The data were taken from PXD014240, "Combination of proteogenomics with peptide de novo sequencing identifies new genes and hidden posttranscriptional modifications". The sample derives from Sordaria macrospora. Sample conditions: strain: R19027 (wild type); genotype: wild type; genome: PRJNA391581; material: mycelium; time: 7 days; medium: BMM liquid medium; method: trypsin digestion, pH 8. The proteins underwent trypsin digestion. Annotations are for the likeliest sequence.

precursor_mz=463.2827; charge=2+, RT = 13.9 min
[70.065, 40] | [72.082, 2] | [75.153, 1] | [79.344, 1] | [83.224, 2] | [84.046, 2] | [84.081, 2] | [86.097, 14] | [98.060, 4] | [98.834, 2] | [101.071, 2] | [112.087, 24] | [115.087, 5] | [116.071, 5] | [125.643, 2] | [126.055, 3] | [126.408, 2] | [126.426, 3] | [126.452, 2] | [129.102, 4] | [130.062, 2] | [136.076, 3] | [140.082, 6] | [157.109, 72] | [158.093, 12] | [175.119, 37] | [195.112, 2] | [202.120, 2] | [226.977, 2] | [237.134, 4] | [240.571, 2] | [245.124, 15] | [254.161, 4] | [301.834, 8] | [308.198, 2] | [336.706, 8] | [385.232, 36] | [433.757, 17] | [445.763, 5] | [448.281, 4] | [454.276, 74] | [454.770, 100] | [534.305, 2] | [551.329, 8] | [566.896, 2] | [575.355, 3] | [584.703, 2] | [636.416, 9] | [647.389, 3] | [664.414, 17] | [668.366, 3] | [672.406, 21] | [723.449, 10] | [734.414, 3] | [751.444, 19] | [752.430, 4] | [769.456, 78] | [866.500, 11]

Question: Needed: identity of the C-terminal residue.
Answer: R (arginine).

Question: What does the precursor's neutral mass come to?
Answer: By the relation M = (m/z − 1.00728) × 2, M is 924.551 Da.

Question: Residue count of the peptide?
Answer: Residue count: 8.

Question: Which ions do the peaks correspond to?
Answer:
  454.770 p-NH3(2+)
  769.456 y7
  454.276 p-H2O(2+)
  157.109 y1-H2O
  70.065 imm(P)
  175.119 y1
  385.232 y7(2+)
  112.087 imm(R-NH3)
  672.406 y6
  751.444 b7
  664.414 b6
  245.124 y2-NH3
  86.097 imm(L/I)
  158.093 y1-NH3
  723.449 a7
  636.416 a6
  336.706 y6(2+)
  551.329 b5
  254.161 b2
  752.430 y7-NH3
  237.134 b2-NH3
  575.355 y5
  734.414 b7-NH3
  647.389 b6-NH3
  534.305 b5-NH3
  308.198 internal-PPI
  195.112 internal-PP

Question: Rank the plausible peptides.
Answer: RPPISLSR, 99%

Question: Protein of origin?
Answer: Large ribosomal subunit protein uL15/eL18 domain-containing protein (SMACR_06165, A0A8S8ZWQ9), residues 6 to 13.

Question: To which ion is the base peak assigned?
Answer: The signal at m/z 454.770 is annotated p-NH3(2+): the whole peptide after loss of ammonia.

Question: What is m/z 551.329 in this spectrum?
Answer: m/z 551.329 is labelled b5, which refers to the first 5 residues (RPPIS), charge 1+.

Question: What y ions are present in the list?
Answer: y1, y5, y6 and y7.